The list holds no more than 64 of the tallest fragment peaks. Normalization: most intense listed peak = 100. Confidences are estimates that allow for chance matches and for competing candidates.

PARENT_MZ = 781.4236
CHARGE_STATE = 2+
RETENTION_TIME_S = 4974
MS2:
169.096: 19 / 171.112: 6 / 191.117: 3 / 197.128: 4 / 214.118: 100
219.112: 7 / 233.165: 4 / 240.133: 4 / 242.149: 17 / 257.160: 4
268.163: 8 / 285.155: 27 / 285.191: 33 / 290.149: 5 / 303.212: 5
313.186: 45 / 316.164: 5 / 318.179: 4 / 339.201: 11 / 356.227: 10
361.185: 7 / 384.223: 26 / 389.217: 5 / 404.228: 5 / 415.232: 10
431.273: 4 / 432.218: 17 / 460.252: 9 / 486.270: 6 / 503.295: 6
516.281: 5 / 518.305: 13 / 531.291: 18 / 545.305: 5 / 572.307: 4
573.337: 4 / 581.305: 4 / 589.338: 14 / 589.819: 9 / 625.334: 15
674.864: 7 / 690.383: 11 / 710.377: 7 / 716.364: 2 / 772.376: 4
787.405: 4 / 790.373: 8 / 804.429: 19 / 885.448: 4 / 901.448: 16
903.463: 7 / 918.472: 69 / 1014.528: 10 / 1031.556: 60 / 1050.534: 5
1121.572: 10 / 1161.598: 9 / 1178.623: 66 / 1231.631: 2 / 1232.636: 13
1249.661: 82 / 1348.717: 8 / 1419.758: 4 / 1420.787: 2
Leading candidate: AAAVAFINNTASQRK [0.99]
Modified residues: none | Precursor error: -2.9 ppm | Bonds covered: 12 of 14 | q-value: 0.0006 | Precursor neutral mass: 1560.833 Da
Peak assignments:
- AV internal, 171.112
- AF-CO internal, 191.117
- b3, 214.118
- AF internal, 219.112
- AAV internal, 242.149
- a4, 285.191
- y2, 303.212
- b4, 313.186
- VAF internal, 318.179
- a5, 356.227
- b5, 384.223
- AVAF internal, 389.217
- y3, 431.273
- a6, 503.295
- y9^2, 516.281
- y4, 518.305
- b6, 531.291
- y5-NH3, 572.307
- y10-NH3^2, 581.305
- y5, 589.338
- y10^2, 589.819
- y11^2, 625.334
- y12^2, 674.864
- y6, 690.383
- y7-NH3, 787.405
- y7, 804.429
- y8-NH3, 901.448
- y8, 918.472
- y9-NH3, 1014.528
- y9, 1031.556
- y10-NH3, 1161.598
- y10, 1178.623
- y11-NH3, 1232.636
- y11, 1249.661
- y12, 1348.717
- y13, 1419.758

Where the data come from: The protease used was trypsin. The instrument in this experiment was Q Exactive HF.